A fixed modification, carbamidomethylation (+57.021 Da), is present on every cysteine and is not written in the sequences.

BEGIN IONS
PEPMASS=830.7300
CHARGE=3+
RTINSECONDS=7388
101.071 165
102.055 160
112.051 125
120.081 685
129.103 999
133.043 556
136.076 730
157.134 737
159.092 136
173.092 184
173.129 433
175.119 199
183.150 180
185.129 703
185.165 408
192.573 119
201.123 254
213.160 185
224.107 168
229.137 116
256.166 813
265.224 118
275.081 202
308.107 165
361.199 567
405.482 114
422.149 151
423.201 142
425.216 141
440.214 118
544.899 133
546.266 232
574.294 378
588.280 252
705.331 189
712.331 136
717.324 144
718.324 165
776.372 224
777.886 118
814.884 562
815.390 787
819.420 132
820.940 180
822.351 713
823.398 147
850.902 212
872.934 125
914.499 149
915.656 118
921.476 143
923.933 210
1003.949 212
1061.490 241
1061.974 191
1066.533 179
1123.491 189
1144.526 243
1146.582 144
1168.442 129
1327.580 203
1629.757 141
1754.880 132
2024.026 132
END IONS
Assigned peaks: y1 = 175.119, y2 = 361.199, y9 = 1061.490, y14²⁺ = 814.884, y16²⁺ = 923.933, y17²⁺ = 1003.949, b2 = 185.129, b3 = 256.166, y20-H2O²⁺ = 1144.526, a2 = 157.134, int(PIND) = 440.214, imm(Q) = 101.071, imm(E) = 102.055, imm(F) = 120.081, imm(C(cam)) = 133.043, imm(W) = 159.092, y14²⁺ 13C = 815.390
Top hit: ALALN[+0.9840]CFAPINDQEGAEAKDWR
ID confidence: moderate
Other candidates: ALALNCFAPIN[+0.9840]DQEGAEAKDWR (very weak); ALALNCFAPINDQ[+0.9840]EGAEAKDWR (very weak)
These differ only in where the modification sits.
From protein: E3 ubiquitin-protein ligase UHRF1 (UHRF1, Q96T88)
Residues: 507-528
Precursor neutral mass: 2489.168 Da

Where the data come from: The material is from Homo sapiens. The protease here was trypsin. Peptide fragmentation: HCD.